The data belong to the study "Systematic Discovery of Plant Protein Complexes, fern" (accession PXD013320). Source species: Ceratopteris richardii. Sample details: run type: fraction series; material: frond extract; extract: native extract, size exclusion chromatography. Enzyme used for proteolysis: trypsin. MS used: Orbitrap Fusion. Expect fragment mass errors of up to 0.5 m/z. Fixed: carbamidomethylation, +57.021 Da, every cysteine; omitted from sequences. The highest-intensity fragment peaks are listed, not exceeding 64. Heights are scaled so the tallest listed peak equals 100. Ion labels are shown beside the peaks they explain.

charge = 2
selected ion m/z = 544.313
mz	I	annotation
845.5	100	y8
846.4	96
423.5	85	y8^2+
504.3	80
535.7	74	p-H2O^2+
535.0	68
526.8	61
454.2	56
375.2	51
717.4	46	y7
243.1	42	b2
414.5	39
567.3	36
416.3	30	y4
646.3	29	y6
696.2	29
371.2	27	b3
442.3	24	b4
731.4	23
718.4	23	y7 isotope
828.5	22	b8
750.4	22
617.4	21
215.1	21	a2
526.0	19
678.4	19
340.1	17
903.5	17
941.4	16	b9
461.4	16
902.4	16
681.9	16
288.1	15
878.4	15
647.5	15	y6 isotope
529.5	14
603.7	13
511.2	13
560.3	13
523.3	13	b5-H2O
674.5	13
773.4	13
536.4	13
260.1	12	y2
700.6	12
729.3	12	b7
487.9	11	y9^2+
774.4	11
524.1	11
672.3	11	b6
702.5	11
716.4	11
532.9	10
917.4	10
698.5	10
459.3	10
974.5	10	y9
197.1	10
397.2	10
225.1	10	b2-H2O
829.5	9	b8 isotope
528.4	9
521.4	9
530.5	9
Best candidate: LEQAVMGVIK
Confidence: secure, 99%
Molecular formula: C48H86N12O14S | Calculated mass: 1086.6107 Da | Share of listed intensity explained: 40% | Bond coverage: 8 of 9 | Protein: Isopropylmalate dehydrogenase-like domain-containing protein (KP509_20G066100, A0A8T2SJX8) | Residues: 352-361